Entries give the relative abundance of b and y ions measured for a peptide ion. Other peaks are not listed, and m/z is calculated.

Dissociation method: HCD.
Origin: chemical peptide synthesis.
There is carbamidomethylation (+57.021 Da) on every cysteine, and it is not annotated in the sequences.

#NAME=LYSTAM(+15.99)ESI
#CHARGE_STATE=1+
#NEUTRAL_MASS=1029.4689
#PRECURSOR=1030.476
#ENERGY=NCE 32
# m/z	Abundance	ion
132.102	18	y1
219.134	24	y2
277.155	100	b2
348.177	28	y3
364.187	28	b3
465.234	9	b4
495.212	85	y4
566.249	20	y5
667.297	12	y6
683.307	18	b6
754.329	11	y7
812.349	14	b7
899.382	11	b8
917.392	5	y8
//

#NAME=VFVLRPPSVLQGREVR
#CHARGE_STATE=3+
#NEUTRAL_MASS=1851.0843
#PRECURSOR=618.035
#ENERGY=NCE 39
# m/z	Abundance	ion
175.119	89	y1
247.144	80	b2
274.187	74	y2
346.213	17	b3
403.230	5	y3
570.828	24	y10 2+
615.398	16	b5
619.354	100	y11 2+
725.438	23	b13 2+
744.411	5	y6
789.959	34	b14 2+
803.481	8	y14 2+
839.494	7	b15 2+
857.495	5	y7
877.015	10	y15 2+
896.535	14	b8
995.604	9	b9
1237.701	5	y11
//

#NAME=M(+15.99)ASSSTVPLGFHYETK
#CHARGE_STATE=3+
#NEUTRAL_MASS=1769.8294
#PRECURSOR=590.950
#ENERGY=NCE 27
# m/z	Abundance	ion
147.113	3	y1
219.080	42	b2
248.160	16	y2
306.112	7	b3
339.166	2	y5 2+
377.203	2	y3
393.144	3	b4
412.701	2	y6 2+
441.211	5	y7 2+
480.176	1	b5
497.753	2	y8 2+
540.266	5	y4
546.280	100	y9 2+
581.224	5	b6
595.814	9	y10 2+
616.292	8	b12 2+
646.338	3	y11 2+
677.325	6	y5
680.292	4	b7
689.854	7	y12 2+
733.370	8	y13 2+
762.345	1	b14 2+
776.886	16	y14 2+
812.404	4	y15 2+
824.394	3	y6
881.415	18	y7
947.450	1	b10
994.499	6	y8
1091.552	52	y9
1190.620	1	y10
1291.668	1	y11
1378.700	1	y12
//

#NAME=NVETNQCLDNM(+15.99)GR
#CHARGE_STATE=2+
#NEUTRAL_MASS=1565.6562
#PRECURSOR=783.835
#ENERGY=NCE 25
# m/z	Abundance	ion
214.119	97	b2
232.140	24	y2
343.161	53	b3
379.176	11	y3
444.209	20	b4
493.219	37	y4
505.213	10	y8 2+
558.252	10	b5
562.235	10	y9 2+
608.246	67	y5
612.758	19	y10 2+
677.280	44	y11 2+
686.310	17	b6
721.330	47	y6
726.814	13	y12 2+
846.341	9	b7
881.360	94	y7
959.425	8	b8
1009.419	39	y8
1074.452	5	b9
1123.462	67	y9
1188.495	5	b10
1224.510	100	y10
1335.530	13	b11
1353.552	93	y11
//

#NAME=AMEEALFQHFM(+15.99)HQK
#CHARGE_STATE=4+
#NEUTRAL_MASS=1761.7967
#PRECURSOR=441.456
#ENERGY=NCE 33
# m/z	Abundance	ion
147.113	69	y1
203.085	41	b2
275.171	22	y2
332.127	15	b3
353.671	2	y5 2+
373.512	4	y8 3+
411.206	2	y9 3+
412.230	29	y3
422.200	47	y6 2+
461.170	20	b4
486.229	13	y7 2+
559.266	17	y4
559.764	100	y8 2+
616.306	29	y9 2+
651.824	20	y10 2+
706.334	33	y5
716.346	6	y11 2+
780.867	3	y12 2+
843.393	34	y6
971.452	2	y7
1118.520	4	y8
//

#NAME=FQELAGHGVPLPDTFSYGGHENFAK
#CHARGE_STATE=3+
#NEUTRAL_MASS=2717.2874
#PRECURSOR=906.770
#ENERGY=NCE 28
# m/z	Abundance	ion
147.113	19	y1
218.150	17	y2
276.134	34	b2
365.218	7	y3
373.185	6	y6 2+
405.177	21	b3
430.206	17	y8 2+
470.238	4	b9 2+
479.261	13	y4
511.738	16	y9 2+
518.261	6	b4
518.764	11	b10 2+
555.254	16	y10 2+
575.306	11	b11 2+
589.298	4	b5
608.304	16	y5
628.788	19	y11 2+
679.312	20	y12 2+
731.870	15	b14 2+
745.363	8	y6
783.378	18	b7
785.352	100	y14 2+
802.384	22	y7
805.404	5	b15 2+
840.400	19	b8
841.894	6	y15 2+
859.406	60	y8
890.420	34	y16 2+
939.468	90	b9
968.465	9	y18 2+
1022.469	35	y9
1065.506	11	y20 2+
1101.024	10	y21 2+
1109.501	45	y10
1149.605	70	b11
1157.566	12	y22 2+
1222.088	8	y23 2+
1256.569	16	y11
1286.598	9	b24 2+
1569.697	25	y14
//

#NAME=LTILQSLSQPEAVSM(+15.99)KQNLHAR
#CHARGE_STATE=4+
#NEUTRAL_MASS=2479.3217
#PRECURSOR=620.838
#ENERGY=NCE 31
# m/z	Abundance	ion
175.119	7	y1
215.139	33	b2
246.156	4	y2
328.223	8	b3
383.215	8	y3
441.307	4	b4
499.593	45	y13 3+
550.785	17	y9 2+
600.319	9	y10 2+
610.342	4	y5
635.838	25	y11 2+
656.398	10	b6
700.359	12	y12 2+
738.401	10	y6
748.886	100	y13 2+
769.411	8	b21 3+
856.431	17	y15 2+
866.495	5	y7
912.973	6	y16 2+
956.489	11	y17 2+
//

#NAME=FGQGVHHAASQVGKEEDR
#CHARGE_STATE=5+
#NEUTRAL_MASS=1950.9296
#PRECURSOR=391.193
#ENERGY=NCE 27
# m/z	Abundance	ion
175.119	26	y1
205.097	9	b2
255.126	3	b7 3+
278.143	3	y7 3+
278.805	3	b8 3+
290.146	24	y2
302.484	4	b9 3+
331.495	3	b10 3+
333.156	7	b3
338.667	18	y5 2+
367.177	100	y6 2+
374.181	2	b11 3+
382.185	34	b7 2+
390.177	4	b4
416.712	70	y7 2+
417.704	45	b8 2+
419.188	29	y3
442.885	6	y12 3+
453.222	34	b9 2+
480.741	4	y8 2+
488.571	10	y13 3+
489.246	7	b5
496.738	17	b10 2+
524.257	12	y9 2+
540.601	23	y15 3+
548.231	93	y4
559.775	6	y10 2+
560.768	6	b11 2+
595.294	7	y11 2+
626.305	7	b6
663.823	8	y12 2+
676.326	11	y5
732.353	1	y13 2+
733.348	46	y6
763.363	5	b7
832.416	7	y7
834.401	4	b8
905.438	1	b9
992.470	1	b10
//